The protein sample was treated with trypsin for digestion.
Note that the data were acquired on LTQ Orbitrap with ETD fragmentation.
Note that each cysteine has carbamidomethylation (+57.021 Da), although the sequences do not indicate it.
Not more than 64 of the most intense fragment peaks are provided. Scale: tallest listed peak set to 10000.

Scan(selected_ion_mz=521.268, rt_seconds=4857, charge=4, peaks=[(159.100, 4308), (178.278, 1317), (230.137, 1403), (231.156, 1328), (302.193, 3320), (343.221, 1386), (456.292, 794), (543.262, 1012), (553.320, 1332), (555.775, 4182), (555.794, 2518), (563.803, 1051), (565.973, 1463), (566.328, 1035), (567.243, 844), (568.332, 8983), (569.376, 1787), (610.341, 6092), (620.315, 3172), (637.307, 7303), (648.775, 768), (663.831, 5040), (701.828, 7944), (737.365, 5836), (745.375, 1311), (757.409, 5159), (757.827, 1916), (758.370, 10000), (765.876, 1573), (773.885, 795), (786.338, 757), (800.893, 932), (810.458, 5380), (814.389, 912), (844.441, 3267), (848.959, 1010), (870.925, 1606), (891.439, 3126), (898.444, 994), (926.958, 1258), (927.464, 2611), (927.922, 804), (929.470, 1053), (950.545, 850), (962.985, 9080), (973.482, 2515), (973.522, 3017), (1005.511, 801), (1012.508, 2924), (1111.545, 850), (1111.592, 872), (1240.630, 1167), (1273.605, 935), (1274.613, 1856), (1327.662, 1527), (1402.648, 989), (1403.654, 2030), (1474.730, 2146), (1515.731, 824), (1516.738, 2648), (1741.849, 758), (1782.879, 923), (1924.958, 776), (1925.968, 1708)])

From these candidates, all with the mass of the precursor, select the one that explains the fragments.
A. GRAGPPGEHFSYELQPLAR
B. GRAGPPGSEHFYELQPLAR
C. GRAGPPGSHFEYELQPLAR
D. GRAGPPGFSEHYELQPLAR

D; GRAGPPGFSEHYELQPLAR. Per candidate, the matched c and z ions number 27 for A, 27 for B, 27 for C and 31 for D.

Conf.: near certain
Peaks accounted for: c14 2+ = 758.370, c18 2+ = 962.985, z5 = 568.332, c13 2+ = 701.828, c12 2+ = 637.307, c7 = 610.341, z12 2+ = 737.365, z7 = 810.458, c8 = 757.409, z11 2+ = 663.831, z1 = 159.100, c11 2+ = 555.775, c3 = 302.193, c9 = 844.441, z10 2+ = 620.315, z16 2+ = 891.439, z8 = 973.522, c17 2+ = 927.464, z9 2+ = 555.794, c10 = 973.482, z12+H = 1474.730, c18 isotope = 1925.968, c16 2+ = 870.925, z13 2+ = 765.876, z11+H = 1327.662, z2 = 230.137, z3 = 343.221, c6 = 553.320, c2 = 231.156, z17 2+ = 926.958, z10+H = 1240.630, c13 = 1402.648, c12 = 1273.605, z16+H = 1782.879, z9+H = 1111.592, c14 = 1515.731, y4 = 456.292, c18 = 1924.958